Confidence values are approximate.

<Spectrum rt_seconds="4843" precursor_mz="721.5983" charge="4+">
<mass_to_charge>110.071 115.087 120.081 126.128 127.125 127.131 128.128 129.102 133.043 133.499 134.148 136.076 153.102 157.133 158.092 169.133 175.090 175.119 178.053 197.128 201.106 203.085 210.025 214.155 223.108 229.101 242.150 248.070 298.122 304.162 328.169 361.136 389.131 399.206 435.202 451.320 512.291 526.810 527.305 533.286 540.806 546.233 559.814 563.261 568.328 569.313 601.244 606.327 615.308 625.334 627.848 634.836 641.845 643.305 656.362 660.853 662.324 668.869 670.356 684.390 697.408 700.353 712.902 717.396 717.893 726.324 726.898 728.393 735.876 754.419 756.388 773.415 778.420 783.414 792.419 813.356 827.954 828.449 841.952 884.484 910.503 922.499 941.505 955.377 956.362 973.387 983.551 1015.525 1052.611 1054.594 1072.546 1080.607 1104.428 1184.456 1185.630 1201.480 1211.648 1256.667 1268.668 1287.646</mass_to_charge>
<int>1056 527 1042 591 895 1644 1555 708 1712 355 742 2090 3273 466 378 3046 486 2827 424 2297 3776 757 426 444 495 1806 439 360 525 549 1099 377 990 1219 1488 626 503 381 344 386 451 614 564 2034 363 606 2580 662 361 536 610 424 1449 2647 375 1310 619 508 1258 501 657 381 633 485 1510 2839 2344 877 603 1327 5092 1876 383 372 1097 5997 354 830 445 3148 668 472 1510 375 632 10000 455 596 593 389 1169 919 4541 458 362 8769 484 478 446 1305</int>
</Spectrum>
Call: LDREEIKPVMALGMVPMC[Carbamidomethyl]SYQMER
Confidence in the match: high
Molecular formula: C122H203N33O37S5; Share of listed intensity explained: 69%; Bonds covered: 17 of 23; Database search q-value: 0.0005; Organism: Mus musculus; Precursor neutral mass: 2882.364 Da
Fragment ions: 175.119 y1 +R; 304.162 y2 +E; 435.202 y3 +M; 563.261 y4 +Q; 726.324 y5 +Y; 813.356 y6 +S; 973.387 y7 +C[Carbamidomethyl]; 1104.428 y8 +M; 1201.480 y9 +P; 601.244 y9^2+; 643.305 b5; 756.388 b6 +I; 884.484 b7 +K; 1080.607 b9 +PV; 540.806 b9^2+; 1211.648 b10 +M; 606.327 b10^2+; 641.845 b11^2+ +A; 726.898 b13^2+ +LG; 792.419 b14^2+ +M; 841.952 b15^2+ +V; 158.092 y1-NH3; 546.233 y4-NH3; 955.377 y7-H2O; 956.362 y7-NH3; 1184.456 y9-NH3; 717.893 b13-H2O^2+; 783.414 b14-H2O^2+; 615.308 a5; 728.393 a6; 1052.611 a9; 169.133 int. PV-CO; 175.090 int. MA-CO; 197.128 int. PV; 201.106 int. PM-CO; 203.085 int. MA; 229.101 int. PM; 242.150 int. ALG; 248.070 int. C[Carbamidomethyl]S; 328.169 int. PVM; 389.131 int. PMC[Carbamidomethyl]; 399.206 int. PVMA; 512.291 int. PVMAL; 569.313 int. PVMALG; 133.043 immonium C(cam); 136.076 immonium Y

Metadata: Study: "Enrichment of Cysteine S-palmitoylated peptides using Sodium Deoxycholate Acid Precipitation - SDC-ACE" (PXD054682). The study's record names Acyrthosiphon pisum and Mus musculus. The sample: material: tissue membrane protein fraction (pooled TMT mix of six tissues); tmt channels: kidney, heart, brain, liver, brown adipose tissue, white adipose tissue (2 replicates each), tissue mixture; extract: SDC-ACE enriched de-palmitoylated peptides; method: TMTpro labelling, high pH RP fractionation, Orbitrap Exploris 480, HCD; fraction: high pH fraction 03. Digest: trypsin. Peptide fragmentation: HCD.